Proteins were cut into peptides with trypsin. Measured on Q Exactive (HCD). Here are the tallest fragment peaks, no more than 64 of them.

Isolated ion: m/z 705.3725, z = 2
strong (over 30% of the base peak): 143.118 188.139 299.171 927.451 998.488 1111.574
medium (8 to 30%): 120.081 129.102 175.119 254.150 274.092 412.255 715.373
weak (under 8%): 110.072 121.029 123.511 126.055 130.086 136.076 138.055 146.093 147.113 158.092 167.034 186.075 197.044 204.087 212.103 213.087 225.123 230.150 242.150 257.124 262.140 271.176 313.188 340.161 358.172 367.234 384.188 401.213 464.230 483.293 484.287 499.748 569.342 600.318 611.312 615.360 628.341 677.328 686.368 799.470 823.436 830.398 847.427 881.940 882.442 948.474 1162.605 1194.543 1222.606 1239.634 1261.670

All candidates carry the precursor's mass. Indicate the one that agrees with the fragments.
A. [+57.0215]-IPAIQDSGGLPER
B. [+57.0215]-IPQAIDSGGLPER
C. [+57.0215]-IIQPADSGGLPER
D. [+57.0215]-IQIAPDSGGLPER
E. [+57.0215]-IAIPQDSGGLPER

[+57.0215]-IQIAPDSGGLPER, option D. Series b and y, matched ions: 6 for A, 6 for B, 9 for C, 14 for D and 7 for E.

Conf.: 0.85
Assignments: 143.118: a1, 158.092: y1-NH3, 175.119: y1, 213.087: internal PD, 242.150: internal QI, 271.176: a2, 299.171: b2, 313.188: internal QIA, 384.188: y3-NH3, 401.213: y3, 412.255: b3, 464.230: y9 2+, 483.293: b4, 499.748: y10 2+, 611.312: y6-NH3, 628.341: y6, 715.373: y7, 830.398: y8, 927.451: y9, 998.488: y10, 1111.574: y11, 1222.606: y12-NH3, 1239.634: y12